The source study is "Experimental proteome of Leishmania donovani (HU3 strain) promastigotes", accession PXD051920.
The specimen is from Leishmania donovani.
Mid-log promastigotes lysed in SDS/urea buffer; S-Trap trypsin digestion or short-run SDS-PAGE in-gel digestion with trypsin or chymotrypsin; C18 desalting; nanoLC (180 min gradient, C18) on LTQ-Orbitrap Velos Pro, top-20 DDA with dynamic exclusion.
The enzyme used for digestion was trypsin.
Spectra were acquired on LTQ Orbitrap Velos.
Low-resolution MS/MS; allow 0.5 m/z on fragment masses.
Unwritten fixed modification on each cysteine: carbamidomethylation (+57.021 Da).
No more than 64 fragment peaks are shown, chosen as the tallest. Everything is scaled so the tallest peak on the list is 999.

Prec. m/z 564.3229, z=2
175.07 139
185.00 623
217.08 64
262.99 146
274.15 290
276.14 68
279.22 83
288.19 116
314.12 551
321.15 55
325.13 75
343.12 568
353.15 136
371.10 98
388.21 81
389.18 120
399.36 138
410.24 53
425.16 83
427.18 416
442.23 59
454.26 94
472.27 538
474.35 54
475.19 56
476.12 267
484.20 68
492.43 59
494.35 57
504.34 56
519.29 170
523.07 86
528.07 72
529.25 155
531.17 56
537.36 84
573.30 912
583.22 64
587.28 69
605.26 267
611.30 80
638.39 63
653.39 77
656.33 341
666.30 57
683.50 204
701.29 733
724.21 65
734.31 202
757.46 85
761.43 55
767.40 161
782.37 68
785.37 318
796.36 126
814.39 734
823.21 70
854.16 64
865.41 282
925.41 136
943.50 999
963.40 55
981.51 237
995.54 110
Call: AIELQTEPVK, 99%
Monoisotopic mass: 1126.6234 Da | Precursor mass error: +7.0 ppm | Bonds covered: 8 of 9 | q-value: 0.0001
Ion assignments:
175.07 139 unknown
185.00 623 b2
217.08 64 unknown
262.99 146 unknown
274.15 290 unknown
276.14 68 unknown
279.22 83 unknown
288.19 116 unknown
314.12 551 b3
321.15 55 unknown
325.13 75 y3-18
343.12 568 y3
353.15 136 unknown
371.10 98 unknown
388.21 81 unknown
389.18 120 unknown
399.36 138 unknown
410.24 53 b4-17
425.16 83 unknown
427.18 416 b4
442.23 59 unknown
454.26 94 y4-18
472.27 538 y4
474.35 54 unknown
475.19 56 unknown
476.12 267 unknown
484.20 68 unknown
492.43 59 unknown
494.35 57 unknown
504.34 56 unknown
519.29 170 unknown
523.07 86 unknown
528.07 72 unknown
529.25 155 y9(2+)
531.17 56 unknown
537.36 84 b5-18
573.30 912 y5
583.22 64 unknown
587.28 69 unknown
605.26 267 unknown
611.30 80 unknown
638.39 63 b6-18
653.39 77 unknown
656.33 341 b6
666.30 57 unknown
683.50 204 unknown
701.29 733 y6
724.21 65 unknown
734.31 202 unknown
757.46 85 unknown
761.43 55 unknown
767.40 161 b7-18
782.37 68 unknown
785.37 318 b7
796.36 126 unknown
814.39 734 y7
823.21 70 unknown
854.16 64 unknown
865.41 282 b8-17
925.41 136 y8-18
943.50 999 y8
963.40 55 b9-18
981.51 237 b9
995.54 110 unknown